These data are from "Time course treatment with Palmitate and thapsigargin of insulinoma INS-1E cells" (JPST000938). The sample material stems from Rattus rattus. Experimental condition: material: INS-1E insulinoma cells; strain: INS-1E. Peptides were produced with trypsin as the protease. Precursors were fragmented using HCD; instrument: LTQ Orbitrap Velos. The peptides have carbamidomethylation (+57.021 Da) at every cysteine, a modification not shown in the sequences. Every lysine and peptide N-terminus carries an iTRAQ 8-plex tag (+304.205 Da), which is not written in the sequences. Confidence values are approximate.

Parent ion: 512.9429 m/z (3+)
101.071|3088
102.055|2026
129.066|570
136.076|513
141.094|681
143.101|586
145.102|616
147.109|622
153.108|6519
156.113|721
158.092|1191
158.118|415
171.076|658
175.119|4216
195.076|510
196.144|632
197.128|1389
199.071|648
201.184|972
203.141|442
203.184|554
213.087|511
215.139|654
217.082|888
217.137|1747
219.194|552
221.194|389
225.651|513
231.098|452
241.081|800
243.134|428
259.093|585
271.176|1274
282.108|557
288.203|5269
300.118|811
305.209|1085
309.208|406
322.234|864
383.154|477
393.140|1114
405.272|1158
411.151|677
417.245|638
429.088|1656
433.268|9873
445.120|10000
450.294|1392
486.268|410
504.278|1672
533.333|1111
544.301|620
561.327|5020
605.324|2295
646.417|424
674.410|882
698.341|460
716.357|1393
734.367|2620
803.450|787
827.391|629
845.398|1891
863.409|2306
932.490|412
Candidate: QQLEETSEIR
Estimated confidence: high
Calculated monoisotopic mass: 1535.8098 Da; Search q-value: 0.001; Measured neutral mass: 1535.807 Da; Order taken from the database: none
Fragment annotation:
175.119 → y1 +R
288.203 → y2 +I
417.245 → y3 +E
504.278 → y4 +S
605.324 → y5 +T
734.367 → y6 +E
863.409 → y7 +E
433.268 → b1 +Q
561.327 → b2 +Q
674.410 → b3 +L
803.450 → b4 +E
932.490 → b5 +E
158.092 → y1-NH3
271.176 → y2-NH3
486.268 → y4-H2O
716.357 → y6-H2O
845.398 → y7-H2O
544.301 → b2-NH3
405.272 → a1
533.333 → a2
646.417 → a3
199.071 → int SE-H2O
213.087 → int ET-H2O
215.139 → int LE-CO
217.082 → int SE
231.098 → int ET
241.081 → int EE-H2O
243.134 → int LE
259.093 → int EE
101.071 → imm(Q)
102.055 → imm(E)
305.209 → cleaved tag